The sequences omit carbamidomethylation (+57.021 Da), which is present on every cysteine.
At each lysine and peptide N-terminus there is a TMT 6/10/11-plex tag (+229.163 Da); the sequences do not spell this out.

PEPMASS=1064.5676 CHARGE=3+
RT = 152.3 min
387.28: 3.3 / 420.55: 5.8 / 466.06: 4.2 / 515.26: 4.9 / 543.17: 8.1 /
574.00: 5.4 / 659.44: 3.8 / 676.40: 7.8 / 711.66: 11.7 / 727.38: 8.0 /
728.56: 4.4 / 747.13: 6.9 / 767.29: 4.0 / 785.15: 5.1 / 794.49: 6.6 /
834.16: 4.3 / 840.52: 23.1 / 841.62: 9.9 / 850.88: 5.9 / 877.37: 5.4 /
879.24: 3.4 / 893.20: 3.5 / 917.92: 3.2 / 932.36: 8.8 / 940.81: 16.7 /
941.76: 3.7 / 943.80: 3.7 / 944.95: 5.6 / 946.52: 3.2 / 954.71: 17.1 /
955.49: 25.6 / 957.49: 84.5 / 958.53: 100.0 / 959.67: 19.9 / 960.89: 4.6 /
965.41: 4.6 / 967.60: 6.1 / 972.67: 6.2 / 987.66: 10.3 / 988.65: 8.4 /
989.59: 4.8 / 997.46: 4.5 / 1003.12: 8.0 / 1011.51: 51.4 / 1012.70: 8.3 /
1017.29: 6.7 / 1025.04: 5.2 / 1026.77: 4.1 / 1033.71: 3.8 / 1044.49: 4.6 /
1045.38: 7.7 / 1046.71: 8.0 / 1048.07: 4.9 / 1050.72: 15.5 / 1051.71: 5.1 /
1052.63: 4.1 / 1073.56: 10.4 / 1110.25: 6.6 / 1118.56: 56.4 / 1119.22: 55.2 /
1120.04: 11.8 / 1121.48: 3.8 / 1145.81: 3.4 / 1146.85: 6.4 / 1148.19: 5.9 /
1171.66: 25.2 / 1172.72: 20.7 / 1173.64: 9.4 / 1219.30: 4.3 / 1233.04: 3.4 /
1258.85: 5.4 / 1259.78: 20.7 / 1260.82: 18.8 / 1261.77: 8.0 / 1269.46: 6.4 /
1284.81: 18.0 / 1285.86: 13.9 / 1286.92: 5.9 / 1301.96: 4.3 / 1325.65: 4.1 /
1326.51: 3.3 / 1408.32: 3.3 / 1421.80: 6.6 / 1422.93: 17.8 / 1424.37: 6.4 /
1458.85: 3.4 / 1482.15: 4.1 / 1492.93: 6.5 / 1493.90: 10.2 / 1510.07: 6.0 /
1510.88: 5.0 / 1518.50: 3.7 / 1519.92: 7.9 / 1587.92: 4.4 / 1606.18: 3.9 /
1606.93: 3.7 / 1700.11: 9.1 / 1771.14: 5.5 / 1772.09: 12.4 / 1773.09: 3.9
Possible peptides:
  GQQLAIFGTNPTEIAHLVDPLANQVCR, 0.99
Modified residues: only the fixed ones
Precursor mass error: +1.6 ppm
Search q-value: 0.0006
Observed mass: 3190.681 Da
Termini: one end was not made by the enzyme
Order taken from the database: G1-I6, G8-T9, P11-I14, V18-D19, P20-A22, N23-R27
Annotated peaks: {"a2": 387.28, "y5": 676.40, "y12(2+)": 711.66, "y13(2+)": 747.13, "b6": 840.52, "b6 iso1": 841.62, "b16(2+)": 954.71, "y8": 957.49, "b7": 987.66, "b17(2+)": 1011.51, "b19(2+)": 1118.56, "b9": 1145.81, "y10": 1171.66, "y10 iso1": 1172.72, "b22(2+)": 1258.85, "b10": 1259.78, "b10 iso1": 1260.82, "y11": 1284.81, "y11 iso1": 1285.86, "y12": 1421.80, "y13": 1492.93, "y14-18": 1587.92, "b14": 1700.11, "b15": 1771.14}

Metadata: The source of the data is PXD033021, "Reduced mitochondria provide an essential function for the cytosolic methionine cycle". Origin (species): Paratrimastix pyriformis. Sample conditions: material: cells; tmt channels: differential centrifugation subcellular fractions (LOPIT). Enzyme: trypsin. MS2 spectra: CID, acquired on Orbitrap Fusion. MS2 resolution: low (0.5 m/z tolerance).